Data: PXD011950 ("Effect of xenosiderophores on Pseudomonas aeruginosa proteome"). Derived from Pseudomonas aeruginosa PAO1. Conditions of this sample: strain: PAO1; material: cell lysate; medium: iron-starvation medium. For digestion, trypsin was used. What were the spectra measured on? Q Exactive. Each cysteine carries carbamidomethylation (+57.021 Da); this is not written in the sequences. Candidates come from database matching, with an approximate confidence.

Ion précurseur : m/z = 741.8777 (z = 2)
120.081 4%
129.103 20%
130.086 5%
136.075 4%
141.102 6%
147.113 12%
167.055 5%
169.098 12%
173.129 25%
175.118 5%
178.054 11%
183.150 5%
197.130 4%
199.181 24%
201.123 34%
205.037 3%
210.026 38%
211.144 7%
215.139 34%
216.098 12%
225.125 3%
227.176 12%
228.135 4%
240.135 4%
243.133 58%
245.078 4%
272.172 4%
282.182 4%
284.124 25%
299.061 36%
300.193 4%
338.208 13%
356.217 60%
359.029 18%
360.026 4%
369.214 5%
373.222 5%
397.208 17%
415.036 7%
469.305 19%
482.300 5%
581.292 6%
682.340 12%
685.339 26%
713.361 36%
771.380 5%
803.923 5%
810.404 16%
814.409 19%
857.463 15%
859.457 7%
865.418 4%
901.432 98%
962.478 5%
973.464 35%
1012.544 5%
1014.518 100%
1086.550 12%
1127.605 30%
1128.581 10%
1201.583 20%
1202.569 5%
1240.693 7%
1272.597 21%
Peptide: LPADIYQTASFEK, probability 0.99
Chemical formula: C68H103N15O22 | Cleavages seen: 9 of 12 | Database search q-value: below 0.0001 | Species: Pseudomonas aeruginosa | Residues whose order the peaks leave open: A9-E12
Assignments: imm F 120.081; y1-H2O 129.103; y1-NH3 130.086; imm Y 136.075; y1 147.113; a2 183.150; b2 211.144; b3 282.182; a4 369.214; b4 397.208; y5 581.292; y6 682.340; y12++ 685.339; y7 810.404; y8 973.464; y9 1086.550; y10 1201.583; y11 1272.597
Likely co-fragmented peptide: EILIISTPQDTPR/2 at m/z 741.91, with y1 175.118; b2 243.133; y2 272.172; b3 356.217; y3 373.222; b4 469.305; y6 713.361; y7 814.409; y9 1014.518; y10 1127.605; y11 1240.693